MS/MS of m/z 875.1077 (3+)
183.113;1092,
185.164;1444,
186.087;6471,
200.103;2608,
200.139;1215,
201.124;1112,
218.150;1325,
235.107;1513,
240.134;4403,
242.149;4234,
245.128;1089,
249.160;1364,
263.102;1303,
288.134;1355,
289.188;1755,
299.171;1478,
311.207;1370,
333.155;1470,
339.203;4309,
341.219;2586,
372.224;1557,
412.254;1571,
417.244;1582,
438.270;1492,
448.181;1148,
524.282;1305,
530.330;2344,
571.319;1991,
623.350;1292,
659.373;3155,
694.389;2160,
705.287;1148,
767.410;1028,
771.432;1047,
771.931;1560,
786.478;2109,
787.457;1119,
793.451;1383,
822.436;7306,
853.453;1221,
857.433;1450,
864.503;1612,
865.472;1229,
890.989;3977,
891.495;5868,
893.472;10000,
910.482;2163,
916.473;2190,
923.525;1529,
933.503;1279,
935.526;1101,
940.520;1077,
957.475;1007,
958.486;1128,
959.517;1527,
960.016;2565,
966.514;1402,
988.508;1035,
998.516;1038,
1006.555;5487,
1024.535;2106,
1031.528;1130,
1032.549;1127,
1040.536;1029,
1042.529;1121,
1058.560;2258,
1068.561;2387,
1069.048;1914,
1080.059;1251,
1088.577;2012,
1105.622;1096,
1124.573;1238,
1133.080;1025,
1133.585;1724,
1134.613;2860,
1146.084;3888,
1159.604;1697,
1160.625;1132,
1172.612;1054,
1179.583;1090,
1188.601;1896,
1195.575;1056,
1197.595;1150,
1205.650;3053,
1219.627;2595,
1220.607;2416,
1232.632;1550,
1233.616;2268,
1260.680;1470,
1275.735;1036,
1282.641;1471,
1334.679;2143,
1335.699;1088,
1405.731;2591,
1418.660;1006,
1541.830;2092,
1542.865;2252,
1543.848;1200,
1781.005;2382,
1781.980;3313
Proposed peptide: ANFDQEVNTAKAEAQLAYELQAAK (prob. 99%)
Modifications: none
Calculated mass: 2622.2926 Da
Matched intensity: 39%
Cleavages seen: 20 of 23
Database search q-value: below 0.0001
Protein match: Band 7 domain-containing protein (A0A7M7H8W5)
Residues: 224-247
Species: Nasonia vitripennis
Precursor neutral mass: 2622.301 Da
Residues whose order the peaks leave open: A1-N2, T9-A10, A23-K24
Explained peaks:
186.087	b2
200.139	y2-H2O
201.124	y2-NH3
218.150	y2
289.188	y3
333.155	b3
372.224	internal TAKA
417.244	y4
448.181	b4
530.330	y5
659.373	y6
705.287	b6
767.410	y14(2+)
822.436	y7
853.453	y16(2+)
893.472	y8
910.482	y17(2+)
960.016	y18(2+)
1006.555	y9
1024.535	y19(2+)
1080.059	y20-NH3(2+)
1088.577	y20(2+)
1134.613	y10
1146.084	y21(2+)
1205.650	y11
1219.627	y22(2+)
1334.679	y12
1405.731	y13
1418.660	b13

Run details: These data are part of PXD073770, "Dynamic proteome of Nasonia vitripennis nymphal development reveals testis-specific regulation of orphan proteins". Biological source: Nasonia vitripennis. Cleaved with trypsin. The mass spectrometer was Q Exactive HF.